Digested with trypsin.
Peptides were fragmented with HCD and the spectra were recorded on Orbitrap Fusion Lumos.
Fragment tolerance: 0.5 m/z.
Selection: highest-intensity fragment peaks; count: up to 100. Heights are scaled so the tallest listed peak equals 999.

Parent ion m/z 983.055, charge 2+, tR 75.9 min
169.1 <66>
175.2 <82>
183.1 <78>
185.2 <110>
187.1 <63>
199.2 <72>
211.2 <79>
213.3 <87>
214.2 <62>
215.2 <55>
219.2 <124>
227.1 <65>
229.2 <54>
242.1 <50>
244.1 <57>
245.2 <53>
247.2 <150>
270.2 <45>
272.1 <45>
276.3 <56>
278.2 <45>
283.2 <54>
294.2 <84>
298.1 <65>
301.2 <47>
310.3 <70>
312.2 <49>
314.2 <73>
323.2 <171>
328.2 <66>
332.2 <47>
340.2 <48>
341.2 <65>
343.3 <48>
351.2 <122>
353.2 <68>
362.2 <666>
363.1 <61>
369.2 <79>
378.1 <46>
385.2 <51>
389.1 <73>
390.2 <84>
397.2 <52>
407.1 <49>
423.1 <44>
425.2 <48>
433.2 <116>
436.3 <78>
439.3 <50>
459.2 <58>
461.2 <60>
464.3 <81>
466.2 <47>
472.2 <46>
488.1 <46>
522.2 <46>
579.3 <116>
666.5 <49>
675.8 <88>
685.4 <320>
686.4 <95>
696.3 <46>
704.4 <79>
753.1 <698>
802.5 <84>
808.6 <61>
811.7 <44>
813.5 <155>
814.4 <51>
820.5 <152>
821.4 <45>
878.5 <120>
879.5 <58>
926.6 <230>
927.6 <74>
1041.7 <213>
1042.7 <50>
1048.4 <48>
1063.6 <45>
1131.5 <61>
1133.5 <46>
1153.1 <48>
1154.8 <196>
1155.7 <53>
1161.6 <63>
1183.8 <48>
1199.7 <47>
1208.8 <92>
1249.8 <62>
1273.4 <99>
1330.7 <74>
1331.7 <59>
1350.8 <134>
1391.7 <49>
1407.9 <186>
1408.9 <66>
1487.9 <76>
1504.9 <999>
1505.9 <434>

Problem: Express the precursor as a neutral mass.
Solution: From (m/z − 1.00728) × 2 we get 1964.095 Da.

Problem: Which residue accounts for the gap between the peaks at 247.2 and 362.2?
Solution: Peak-to-peak difference 115.0; matches aspartate (D), residue mass 115.0.

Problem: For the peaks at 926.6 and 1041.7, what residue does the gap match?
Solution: The two peaks differ by 115.1; this matches aspartate (D), residue mass 115.0.

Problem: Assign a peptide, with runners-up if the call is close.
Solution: VFDVPGPVLDLKPVVTNR
Match confidence: probable, 90%

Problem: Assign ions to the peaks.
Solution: y1 (175.2); a2 (219.2); b2-18 (229.2); b2 (247.2); y2-17 (272.1); b3 (362.2); b3+i (363.1); y3 (390.2); a4 (433.2); b4 (461.2); y6 (685.4); y6+i (686.4); y14(2+) (753.1); y15(2+) (802.5); y7 (813.5); y7+i (814.4); y8 (926.6); y8+i (927.6); y9 (1041.7); y9+i (1042.7); y10 (1154.8); y10+i (1155.7); y12 (1350.8); y13 (1407.9); y13+i (1408.9); y14-17 (1487.9); y14 (1504.9); y14+i (1505.9)

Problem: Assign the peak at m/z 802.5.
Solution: Assignment for m/z 802.5: y15(2+), i.e. the last 15 residues (VPGPVLDLKPVVTNR), charge 2+.

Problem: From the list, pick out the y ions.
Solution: y1, y3, y6, y7, y8, y9, y10, y12, y13, y14 and y15.